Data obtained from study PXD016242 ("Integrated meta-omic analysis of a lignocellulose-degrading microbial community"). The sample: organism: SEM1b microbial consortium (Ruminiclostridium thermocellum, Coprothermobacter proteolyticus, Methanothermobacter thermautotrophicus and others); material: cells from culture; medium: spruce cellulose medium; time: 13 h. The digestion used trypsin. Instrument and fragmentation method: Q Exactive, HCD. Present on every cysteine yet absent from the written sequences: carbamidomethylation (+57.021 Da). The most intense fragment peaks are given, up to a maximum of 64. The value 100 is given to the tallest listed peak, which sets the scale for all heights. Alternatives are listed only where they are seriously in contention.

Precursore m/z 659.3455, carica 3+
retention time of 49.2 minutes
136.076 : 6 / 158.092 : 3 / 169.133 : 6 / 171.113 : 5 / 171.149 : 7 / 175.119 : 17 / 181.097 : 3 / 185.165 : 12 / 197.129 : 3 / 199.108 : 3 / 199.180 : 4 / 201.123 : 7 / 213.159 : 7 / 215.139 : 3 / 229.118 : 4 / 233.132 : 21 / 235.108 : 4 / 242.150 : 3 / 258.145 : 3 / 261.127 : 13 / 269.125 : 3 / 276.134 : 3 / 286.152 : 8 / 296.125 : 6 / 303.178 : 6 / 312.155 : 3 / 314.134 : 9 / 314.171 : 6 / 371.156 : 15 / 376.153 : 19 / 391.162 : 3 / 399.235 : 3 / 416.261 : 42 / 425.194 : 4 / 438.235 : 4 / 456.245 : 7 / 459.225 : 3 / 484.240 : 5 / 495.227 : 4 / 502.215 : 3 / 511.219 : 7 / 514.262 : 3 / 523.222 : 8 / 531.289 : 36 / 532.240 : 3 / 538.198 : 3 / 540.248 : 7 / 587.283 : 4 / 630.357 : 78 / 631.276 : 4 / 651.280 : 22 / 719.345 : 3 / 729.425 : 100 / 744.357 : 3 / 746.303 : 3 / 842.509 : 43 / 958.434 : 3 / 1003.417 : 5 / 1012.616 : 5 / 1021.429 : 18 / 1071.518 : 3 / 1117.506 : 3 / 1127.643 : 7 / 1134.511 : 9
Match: M(ox)IDFQPTDGLIVVDIQR
Estimated probability: 99%
Other contenders: none
Theoretical neutral mass: 1975.0085 Da
Explained intensity: 87%
Backbone bonds with an ion: 14 of 16
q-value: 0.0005
From protein: nicotinamidase (pncA, B5Y7K7)
Position in protein: 1-17
Organism: Coprothermobacter proteolyticus
Observed mass: 1975.015 Da
Order not shown by the fragments: M1-I2, P6-T7
Annotated peaks:
136.076 : 6 unassigned / 158.092 : 3 y1-NH3 / 169.133 : 6 unassigned / 171.113 : 5 GL internal / 171.149 : 7 unassigned / 175.119 : 17 y1 / 181.097 : 3 PT-H2O internal / 185.165 : 12 IV-CO internal / 197.129 : 3 b2-CH4SO / 199.108 : 3 PT internal / 199.180 : 4 unassigned / 201.123 : 7 ID-CO internal / 213.159 : 7 IV internal / 215.139 : 3 unassigned / 229.118 : 4 ID internal / 233.132 : 21 a2 / 235.108 : 4 unassigned / 242.150 : 3 IQ internal / 258.145 : 3 unassigned / 261.127 : 13 b2 / 269.125 : 3 unassigned / 276.134 : 3 FQ internal / 286.152 : 8 y2-NH3 / 296.125 : 6 PTD-H2O internal / 303.178 : 6 y2 / 312.155 : 3 b3-CH4SO / 314.134 : 9 PTD internal / 314.171 : 6 VVD internal / 371.156 : 15 PTDG internal / 376.153 : 19 b3 / 391.162 : 3 DFQ internal / 399.235 : 3 y3-NH3 / 416.261 : 42 y3 / 425.194 : 4 unassigned / 438.235 : 4 unassigned / 456.245 : 7 VDIQ internal / 459.225 : 3 b4-CH4SO / 484.240 : 5 PTDGL internal / 495.227 : 4 a4 / 502.215 : 3 unassigned / 511.219 : 7 unassigned / 514.262 : 3 y4-NH3 / 523.222 : 8 b4 / 531.289 : 36 y4 / 532.240 : 3 unassigned / 538.198 : 3 unassigned / 540.248 : 7 unassigned / 587.283 : 4 b5-CH4SO / 630.357 : 78 y5 / 631.276 : 4 unassigned / 651.280 : 22 b5 / 719.345 : 3 unassigned / 729.425 : 100 y6 / 744.357 : 3 unassigned / 746.303 : 3 unassigned / 842.509 : 43 y7 / 958.434 : 3 unassigned / 1003.417 : 5 b9-H2O / 1012.616 : 5 y9 / 1021.429 : 18 b9 / 1071.518 : 3 unassigned / 1117.506 : 3 unassigned / 1127.643 : 7 y10 / 1134.511 : 9 b10